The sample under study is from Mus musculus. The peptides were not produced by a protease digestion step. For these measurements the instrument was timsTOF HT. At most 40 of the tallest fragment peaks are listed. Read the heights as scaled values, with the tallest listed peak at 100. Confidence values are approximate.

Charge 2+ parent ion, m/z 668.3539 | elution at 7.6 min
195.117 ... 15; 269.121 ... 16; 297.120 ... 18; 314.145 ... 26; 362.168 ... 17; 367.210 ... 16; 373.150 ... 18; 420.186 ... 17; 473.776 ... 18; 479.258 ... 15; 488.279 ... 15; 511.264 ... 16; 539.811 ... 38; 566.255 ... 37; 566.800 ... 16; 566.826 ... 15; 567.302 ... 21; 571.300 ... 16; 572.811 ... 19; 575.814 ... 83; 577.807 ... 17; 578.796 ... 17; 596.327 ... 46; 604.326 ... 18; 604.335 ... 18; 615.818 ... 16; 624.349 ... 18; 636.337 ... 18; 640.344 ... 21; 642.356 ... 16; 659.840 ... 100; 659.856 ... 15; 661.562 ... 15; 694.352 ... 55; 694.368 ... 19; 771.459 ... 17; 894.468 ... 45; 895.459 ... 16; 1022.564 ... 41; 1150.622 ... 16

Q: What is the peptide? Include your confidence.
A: GQQKSLKGFSQQ
Confidence in the match: 0.99

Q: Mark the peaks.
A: 297.12 b3-NH3, 314.15 b3, 362.17 y3, 420.19 int(GFSQ), 479.26 b9-NH3(2+), 511.26 b5-H2O, 566.26 y5, 567.30 y10-NH3(2+), 575.81 y10(2+), 624.35 b6-H2O, 642.36 b6, 659.84 p-NH3(2+), 694.35 y6, 894.47 y8, 1022.56 y9, 1150.62 y10

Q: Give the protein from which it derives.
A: Svs2 protein (Semg1, Q3B802), residues 268 to 279 (not unique: other genes encoding it, 1).

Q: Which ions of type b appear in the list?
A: b3 and b6.

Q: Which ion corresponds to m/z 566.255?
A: m/z 566.255 is due to y5, that is, the last 5 residues (GFSQQ), charge 1+.

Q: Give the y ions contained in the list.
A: y3, y5, y6, y8, y9 and y10.